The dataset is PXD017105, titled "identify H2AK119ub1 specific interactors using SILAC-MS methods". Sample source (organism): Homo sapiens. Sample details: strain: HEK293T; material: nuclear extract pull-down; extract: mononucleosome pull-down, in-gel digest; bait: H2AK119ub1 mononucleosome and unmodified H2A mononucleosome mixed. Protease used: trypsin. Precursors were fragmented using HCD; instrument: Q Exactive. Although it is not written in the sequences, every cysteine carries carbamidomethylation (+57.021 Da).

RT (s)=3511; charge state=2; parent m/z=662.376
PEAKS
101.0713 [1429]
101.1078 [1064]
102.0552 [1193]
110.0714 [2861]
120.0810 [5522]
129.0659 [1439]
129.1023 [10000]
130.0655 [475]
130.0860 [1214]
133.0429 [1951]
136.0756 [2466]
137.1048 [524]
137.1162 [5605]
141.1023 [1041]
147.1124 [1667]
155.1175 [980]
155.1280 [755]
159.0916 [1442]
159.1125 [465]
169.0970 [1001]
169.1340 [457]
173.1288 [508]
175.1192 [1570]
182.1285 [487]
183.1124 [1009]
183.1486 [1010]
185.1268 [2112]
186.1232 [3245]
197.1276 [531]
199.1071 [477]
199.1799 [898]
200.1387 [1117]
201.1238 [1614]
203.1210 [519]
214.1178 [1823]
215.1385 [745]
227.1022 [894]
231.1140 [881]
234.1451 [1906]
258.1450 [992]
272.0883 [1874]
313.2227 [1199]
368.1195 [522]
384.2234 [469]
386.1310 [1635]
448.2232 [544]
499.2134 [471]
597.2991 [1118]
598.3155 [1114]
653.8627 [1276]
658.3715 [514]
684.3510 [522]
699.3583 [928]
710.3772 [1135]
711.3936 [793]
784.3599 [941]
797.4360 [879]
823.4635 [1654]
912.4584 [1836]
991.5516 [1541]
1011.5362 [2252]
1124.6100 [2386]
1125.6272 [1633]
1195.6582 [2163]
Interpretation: KALVDILSEVSK, carrying a sodium ion in place of a proton (+21.982 Da) at an undetermined site - 0.90
Taxon: Homo sapiens
Measured neutral mass: 1322.737 Da
Fragment ions: 147.1124: y1, 234.1451: y2, 684.3510: y6, 797.4360: y7, 912.4584: y8, 1011.5362: y9, 1124.6100: y10, 1195.6582: y11, 200.1387: b2, 313.2227: b3, 991.5516: b9, 129.1023: y1-H2O, 130.0860: y1-NH3, 448.2232: y8-NH3²⁺, 182.1285: b2-H2O, 183.1124: b2-NH3, 101.1078: a1, 653.8627: precursor-NH3²⁺